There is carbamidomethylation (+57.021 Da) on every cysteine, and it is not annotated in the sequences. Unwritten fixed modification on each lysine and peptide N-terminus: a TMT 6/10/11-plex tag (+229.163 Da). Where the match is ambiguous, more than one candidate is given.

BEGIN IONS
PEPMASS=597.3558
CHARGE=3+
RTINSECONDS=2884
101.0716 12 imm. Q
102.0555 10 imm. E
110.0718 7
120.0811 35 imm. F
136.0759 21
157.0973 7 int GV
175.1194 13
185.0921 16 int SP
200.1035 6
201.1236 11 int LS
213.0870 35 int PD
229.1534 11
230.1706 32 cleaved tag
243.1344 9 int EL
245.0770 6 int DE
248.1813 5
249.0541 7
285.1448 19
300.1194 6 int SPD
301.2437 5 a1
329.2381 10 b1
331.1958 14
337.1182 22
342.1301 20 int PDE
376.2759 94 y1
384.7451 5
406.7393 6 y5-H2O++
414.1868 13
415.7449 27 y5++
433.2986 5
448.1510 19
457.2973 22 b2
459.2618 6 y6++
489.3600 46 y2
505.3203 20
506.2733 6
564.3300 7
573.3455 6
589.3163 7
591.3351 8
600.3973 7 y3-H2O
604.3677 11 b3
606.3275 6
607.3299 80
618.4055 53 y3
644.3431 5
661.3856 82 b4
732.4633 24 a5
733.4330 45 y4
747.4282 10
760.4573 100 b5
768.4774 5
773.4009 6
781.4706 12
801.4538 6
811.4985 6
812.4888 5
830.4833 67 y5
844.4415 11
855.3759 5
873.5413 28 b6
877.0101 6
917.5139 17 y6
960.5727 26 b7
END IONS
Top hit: VQFGVLSPDELK
Posterior probability: 99%
Molecular formula: C77[13C]8H138N16[15N]2O23
Precursor error: +3.6 ppm
Explained intensity: 69%
Bond coverage: 11 of 11
Protein's organism: Rattus norvegicus
Neutral mass: 1789.046 Da
Order not shown by the fragments: none

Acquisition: The sample originates from Rattus norvegicus. Experimental condition: material: adenohypophysis; multiplexed conditions: negative control and GnRH (gonadorelin) treated. The peptides come from proteins digested with trypsin. Acquisition details: instrument Q Exactive HF, fragmentation HCD.